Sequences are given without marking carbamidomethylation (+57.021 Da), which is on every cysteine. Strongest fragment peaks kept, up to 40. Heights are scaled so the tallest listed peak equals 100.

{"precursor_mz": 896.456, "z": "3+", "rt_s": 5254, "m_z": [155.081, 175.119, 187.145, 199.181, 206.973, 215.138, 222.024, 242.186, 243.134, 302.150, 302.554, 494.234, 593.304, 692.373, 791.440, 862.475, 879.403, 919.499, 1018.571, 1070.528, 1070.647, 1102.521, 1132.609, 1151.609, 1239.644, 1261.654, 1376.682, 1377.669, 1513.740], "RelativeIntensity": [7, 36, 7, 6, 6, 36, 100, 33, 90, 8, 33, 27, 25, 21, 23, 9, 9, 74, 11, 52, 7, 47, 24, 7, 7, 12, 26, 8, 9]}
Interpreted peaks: internal PG at 155.081 | y1 at 175.119 | a2 at 215.138 | internal LK at 242.186 | b2 at 243.134 | internal PGF at 302.150 | y4 at 494.234 | y5 at 593.304 | y6 at 692.373 | y7 at 791.440 | y8 at 862.475 | y9 at 919.499 | y10 at 1018.571 | y20-64^2 at 1070.528 | y20^2 at 1102.521 | y11 at 1132.609 | y12 at 1261.654 | y13 at 1376.682 | y14 at 1513.740
Proposed peptides: {"IELKPGFLM[Oxidation]EHDENVGAVVVGFDR": "near certain, 98%"}
PTMs: oxidation on M9
Backbone bonds with an ion: 14 of 23
From protein: phosphoglycolate phosphatase (KK1_018788, A0A151TAW7)
Position in protein: 203-226

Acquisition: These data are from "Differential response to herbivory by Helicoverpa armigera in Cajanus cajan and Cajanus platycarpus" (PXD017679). The analysed material came from Cajanus cajan. Sample details: material: leaf. The proteins were cleaved with trypsin. The mass spectrometer was Q Exactive HF.